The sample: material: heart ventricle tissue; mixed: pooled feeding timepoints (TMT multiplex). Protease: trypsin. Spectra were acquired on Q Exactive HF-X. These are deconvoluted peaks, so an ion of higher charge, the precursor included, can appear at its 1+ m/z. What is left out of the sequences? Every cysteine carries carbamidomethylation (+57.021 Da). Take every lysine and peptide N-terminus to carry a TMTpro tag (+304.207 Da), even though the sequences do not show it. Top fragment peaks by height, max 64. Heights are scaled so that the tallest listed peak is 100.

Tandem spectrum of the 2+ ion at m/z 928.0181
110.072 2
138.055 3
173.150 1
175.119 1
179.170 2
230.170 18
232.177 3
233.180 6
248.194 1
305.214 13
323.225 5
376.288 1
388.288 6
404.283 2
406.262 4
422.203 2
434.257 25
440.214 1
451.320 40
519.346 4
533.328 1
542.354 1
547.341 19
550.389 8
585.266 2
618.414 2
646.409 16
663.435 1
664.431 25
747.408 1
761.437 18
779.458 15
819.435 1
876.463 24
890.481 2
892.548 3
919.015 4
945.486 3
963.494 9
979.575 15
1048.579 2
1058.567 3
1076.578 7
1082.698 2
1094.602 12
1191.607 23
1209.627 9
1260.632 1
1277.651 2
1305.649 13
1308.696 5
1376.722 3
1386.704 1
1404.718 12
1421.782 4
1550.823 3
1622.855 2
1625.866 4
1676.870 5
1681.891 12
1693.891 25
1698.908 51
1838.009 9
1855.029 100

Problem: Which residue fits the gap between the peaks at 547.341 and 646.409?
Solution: The gap equals 99.068 and corresponds to valine (V), which has a residue mass of 99.068.

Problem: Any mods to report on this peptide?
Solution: Yes. Modification entry: deamidation on N8.

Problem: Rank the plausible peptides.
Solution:
1. ELVDDSIN[+0.9840]NVK: firm, 99%

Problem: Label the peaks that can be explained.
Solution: {"prec": 1855.029, "y1": 451.320, "b1": 434.257, "y3": 664.431, "b5": 876.463, "b8": 1191.607, "b2": 547.341, "b4": 761.437, "b3": 646.409, "y4": 779.458, "y6": 979.575, "b9": 1305.649, "cleaved tag": 305.214, "b10": 1404.718, "y7": 1094.602, "b6": 963.494, "y8": 1209.627, "y2": 550.389, "b7": 1076.578, "y9": 1308.696, "y10": 1421.782, "prec-H2O++": 919.015, "a1": 406.262, "a2": 519.346, "b7-H2O": 1058.567, "y5": 892.548, "b6-H2O": 945.486, "a10": 1376.722, "a3": 618.414, "a9": 1277.651, "a7": 1048.579, "b10-H2O": 1386.704}

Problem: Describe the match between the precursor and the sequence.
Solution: The calculated m/z comes out at 928.0189, for an error of -0.8 ppm.

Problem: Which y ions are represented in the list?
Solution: y1, y2, y3, y4, y5, y6, y7, y8, y9 and y10.

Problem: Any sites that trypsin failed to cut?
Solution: Count: 0.